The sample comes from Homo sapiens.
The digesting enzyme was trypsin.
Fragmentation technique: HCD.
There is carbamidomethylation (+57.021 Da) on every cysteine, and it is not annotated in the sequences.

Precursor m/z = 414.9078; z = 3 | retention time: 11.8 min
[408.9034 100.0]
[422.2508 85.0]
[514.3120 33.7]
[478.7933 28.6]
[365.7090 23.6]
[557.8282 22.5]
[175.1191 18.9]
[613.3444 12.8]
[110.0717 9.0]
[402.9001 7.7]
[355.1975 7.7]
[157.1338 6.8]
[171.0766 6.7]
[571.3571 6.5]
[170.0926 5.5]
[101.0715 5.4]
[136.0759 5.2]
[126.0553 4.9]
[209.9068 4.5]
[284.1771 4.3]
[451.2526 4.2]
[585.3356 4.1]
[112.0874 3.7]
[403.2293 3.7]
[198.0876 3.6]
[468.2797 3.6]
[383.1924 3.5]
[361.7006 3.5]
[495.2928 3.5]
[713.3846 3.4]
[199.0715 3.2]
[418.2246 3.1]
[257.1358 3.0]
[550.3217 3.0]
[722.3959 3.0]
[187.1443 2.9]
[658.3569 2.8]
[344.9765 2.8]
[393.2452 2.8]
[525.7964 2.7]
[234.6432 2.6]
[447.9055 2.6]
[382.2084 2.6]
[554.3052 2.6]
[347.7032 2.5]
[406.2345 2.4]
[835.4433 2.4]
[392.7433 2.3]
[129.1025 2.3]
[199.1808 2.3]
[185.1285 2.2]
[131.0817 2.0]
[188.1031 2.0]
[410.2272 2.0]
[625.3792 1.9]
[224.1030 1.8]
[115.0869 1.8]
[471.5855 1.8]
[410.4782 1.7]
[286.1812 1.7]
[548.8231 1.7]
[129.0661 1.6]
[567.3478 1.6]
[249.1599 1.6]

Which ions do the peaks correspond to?
- y1, 175.1191
- y3, 468.2797
- y3(2+), 234.6432
- y4, 567.3478
- y4(2+), 284.1771
- y5(2+), 365.7090
- y6(2+), 422.2508
- y7(2+), 478.7933
- y8(2+), 514.3120
- y9(2+), 557.8282
- y3-17, 451.2526
- y4-17, 550.3217
- y5-17, 713.3846
- y9-18(2+), 548.8231
- b2-18, 198.0876
- b2-17, 199.0715
- b4-18, 382.2084
- b4-17, 383.1924
- b5-18, 495.2928
- b6-18, 658.3569
- b9-18(2+), 525.7964
- a1, 101.0715
- a2, 188.1031
- precursor-18(3+), 408.9034
- AI-28 internal, 157.1338
- AI internal, 185.1285
- imm H, 110.0717
- imm R-17, 112.0874
- imm Y, 136.0759

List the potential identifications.
QSAILYVHRR
How sure: 99%

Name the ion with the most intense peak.
m/z 408.9034 is labelled precursor-18(3+), which refers to the whole peptide after loss of water.

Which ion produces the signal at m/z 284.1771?
At m/z 284.1771: y4(2+), corresponding to the last 4 residues (VHRR), charge 2+.

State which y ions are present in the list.
y1, y3, y4, y5, y6, y7, y8 and y9.